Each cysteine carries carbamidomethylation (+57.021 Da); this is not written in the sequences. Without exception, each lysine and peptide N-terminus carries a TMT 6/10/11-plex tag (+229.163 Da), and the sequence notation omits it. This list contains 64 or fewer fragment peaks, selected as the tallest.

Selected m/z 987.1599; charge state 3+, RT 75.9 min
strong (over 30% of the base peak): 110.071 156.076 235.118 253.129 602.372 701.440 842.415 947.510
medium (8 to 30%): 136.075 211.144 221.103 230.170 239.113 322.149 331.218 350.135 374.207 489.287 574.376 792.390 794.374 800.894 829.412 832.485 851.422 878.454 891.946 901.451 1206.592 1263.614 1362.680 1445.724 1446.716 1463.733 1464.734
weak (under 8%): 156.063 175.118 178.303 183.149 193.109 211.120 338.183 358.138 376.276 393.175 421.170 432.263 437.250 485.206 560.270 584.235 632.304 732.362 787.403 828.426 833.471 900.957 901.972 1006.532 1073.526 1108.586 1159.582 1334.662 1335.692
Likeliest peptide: TTGIVMDSGDGVTHTVPIYEGYALPH
Conf.: very high
Runners-up: -
Modifications: only the fixed ones
Error: -1.9 ppm
Matched intensity: 83%
Cleavages seen: 17 of 25
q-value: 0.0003
Observed mass: 2958.458 Da
Marked peaks: 156.076: y1, 253.129: y2, 437.250: y4, 1159.582: y10, 331.218: b1, 432.263: b2, 489.287: b3, 602.372: b4, 701.440: b5, 832.485: b6, 947.510: b7, 1206.592: b10, 1263.614: b11, 1362.680: b12, 1463.733: b13, 800.894: b14(2+), 851.422: b15(2+), 900.957: b16(2+), 235.118: y2-18, 1445.724: b13-18, 842.415: b15-18(2+), 891.946: b16-18(2+), 574.376: a4, 183.149: internal-PI-28, 211.120: internal-TH-28, 211.144: internal-PI, 221.103: internal-TH-18, 239.113: internal-TH, 338.183: internal-VTH, 350.135: internal-YEG, 374.207: internal-PIY, 421.170: internal-EGYA, 560.270: internal-PIYEG, 110.071: H immonium, 136.075: Y immonium, 230.170: tag ion, 901.451: b16(2+) 13C, 1446.716: b13-18 13C, 1464.734: b13 13C

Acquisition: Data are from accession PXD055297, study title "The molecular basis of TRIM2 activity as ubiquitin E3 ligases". The study's record names Homo sapiens and Mus musculus. The sample: method: TMT isobaric labelling, high pH reversed-phase fractionation, nanoLC-MS/MS DDA; fraction: fraction 10. The protein sample was treated with trypsin for digestion. Fragmentation was done with HCD.